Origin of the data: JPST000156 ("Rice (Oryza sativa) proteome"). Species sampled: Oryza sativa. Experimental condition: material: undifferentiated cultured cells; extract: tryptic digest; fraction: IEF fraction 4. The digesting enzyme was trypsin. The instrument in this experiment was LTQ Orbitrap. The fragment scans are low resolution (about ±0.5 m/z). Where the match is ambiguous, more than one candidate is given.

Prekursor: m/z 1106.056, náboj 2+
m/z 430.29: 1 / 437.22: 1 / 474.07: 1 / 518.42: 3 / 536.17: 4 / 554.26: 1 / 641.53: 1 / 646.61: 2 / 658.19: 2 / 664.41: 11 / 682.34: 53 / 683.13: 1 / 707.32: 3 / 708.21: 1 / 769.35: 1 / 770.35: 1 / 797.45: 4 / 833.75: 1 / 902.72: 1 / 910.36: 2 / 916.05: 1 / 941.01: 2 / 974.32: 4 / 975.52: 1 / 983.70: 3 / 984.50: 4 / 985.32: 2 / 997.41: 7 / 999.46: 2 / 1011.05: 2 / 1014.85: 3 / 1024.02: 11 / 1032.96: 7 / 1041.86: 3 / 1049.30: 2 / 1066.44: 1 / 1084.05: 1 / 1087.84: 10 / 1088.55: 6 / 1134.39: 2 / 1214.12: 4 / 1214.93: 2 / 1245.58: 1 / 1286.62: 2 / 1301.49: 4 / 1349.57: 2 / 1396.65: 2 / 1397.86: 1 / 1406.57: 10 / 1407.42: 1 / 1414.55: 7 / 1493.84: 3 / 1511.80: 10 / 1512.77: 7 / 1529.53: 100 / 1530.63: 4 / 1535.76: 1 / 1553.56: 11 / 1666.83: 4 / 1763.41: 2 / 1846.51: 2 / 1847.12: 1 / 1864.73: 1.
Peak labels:
mz,ion
1529.53,b14
682.34,y6
1024.02,b19-H2O++
1553.56,y14
664.41,y6-H2O
1511.80,b14-H2O
1406.57,y13
1414.55,b13
997.41,y9
1512.77,b14-H2O iso1
1032.96,b19++
1301.49,b12
1666.83,y15
1530.63,b14 iso1
797.45,y7
984.50,y18++
1396.65,b13-H2O
910.36,y8
1407.42,y13 iso1
1864.73,b17
Leading candidate: NESTLIFGSQHSLDPHTTVK (99%)
PTMs: none
Molecular formula: C96H151N27O33
Backbone bonds with an ion: 10 of 19
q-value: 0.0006
Protein match: Mitochondrial outer membrane protein porin 3 (VDAC3, Q7F4F8)
Location: 208-227
Taxon: Oryza sativa